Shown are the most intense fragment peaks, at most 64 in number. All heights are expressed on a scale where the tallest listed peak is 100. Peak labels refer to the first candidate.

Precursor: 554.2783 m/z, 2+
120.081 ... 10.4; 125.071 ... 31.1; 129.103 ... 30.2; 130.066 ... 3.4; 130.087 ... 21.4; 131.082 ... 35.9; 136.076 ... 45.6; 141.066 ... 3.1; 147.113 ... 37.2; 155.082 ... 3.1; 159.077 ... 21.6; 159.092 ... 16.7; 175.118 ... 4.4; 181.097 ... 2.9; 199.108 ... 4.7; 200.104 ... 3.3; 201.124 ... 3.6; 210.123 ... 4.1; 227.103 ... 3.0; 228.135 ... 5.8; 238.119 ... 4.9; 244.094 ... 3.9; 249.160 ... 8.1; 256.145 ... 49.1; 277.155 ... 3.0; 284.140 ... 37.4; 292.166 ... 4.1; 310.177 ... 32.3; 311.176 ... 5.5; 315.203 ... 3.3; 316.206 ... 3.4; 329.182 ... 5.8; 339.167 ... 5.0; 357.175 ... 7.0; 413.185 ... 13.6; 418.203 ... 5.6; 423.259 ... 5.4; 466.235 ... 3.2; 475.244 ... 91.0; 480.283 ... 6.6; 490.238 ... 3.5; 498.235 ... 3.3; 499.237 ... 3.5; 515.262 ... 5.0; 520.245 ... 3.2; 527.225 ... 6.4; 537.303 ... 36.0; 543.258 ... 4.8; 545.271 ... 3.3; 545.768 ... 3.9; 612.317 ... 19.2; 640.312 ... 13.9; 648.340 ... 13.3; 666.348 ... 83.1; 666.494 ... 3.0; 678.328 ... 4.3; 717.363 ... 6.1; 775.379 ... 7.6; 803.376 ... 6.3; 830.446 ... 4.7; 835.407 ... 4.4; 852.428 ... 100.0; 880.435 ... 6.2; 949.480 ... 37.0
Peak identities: y1 147.113; y2 310.177; y3 423.259; y4 480.283; y5 537.303; y6 666.348; y7 852.428; y8 949.480; y8++ 475.244; b2 159.077; y1-H2O 129.103; y1-NH3 130.087; y2-H2O 292.166; y6-H2O 648.340; y7-NH3 835.407; y7-NH3++ 418.203; y8-H2O++ 466.235; b2-H2O 141.066; b3-H2O 238.119; a2 131.082; a3 228.135; precursor-H2O++ 545.271; precursor-NH3++ 545.768; internal-TP-H2O 181.097; internal-TP 199.108; internal-EGG 244.094; internal-LY-CO 249.160; internal-PW-CO 256.145; internal-LY 277.155; internal-PW 284.140; internal-EGGL 357.175; internal-PWE 413.185; internal-PWEGG 527.225; internal-PWEGGL 640.312; Imm-Y 136.076; Imm-W 159.092
Putative IDs:
  GTPWEGGLYK (high, 99%)
PTMs: none
Molecular formula: C52H74N12O15
Monoisotopic mass: 1106.5397 Da
Precursor error: +2.2 ppm
Intensity explained: 82%
Bonds covered: 8 of 9

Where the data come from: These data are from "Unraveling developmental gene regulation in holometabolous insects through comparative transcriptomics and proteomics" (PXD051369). Sample species: Bombyx mori. Cryo-milled whole animals lysed in LDS/DTT, short NuPAGE gel run, in-gel trypsin digestion, C18 StageTips; 50 cm C18 nanoLC, Orbitrap Exploris 480, positive mode, top-20 DDA; MaxQuant LFQ. Proteins were subjected to digestion with trypsin. Which instrument and fragmentation? Orbitrap Exploris 480 and HCD.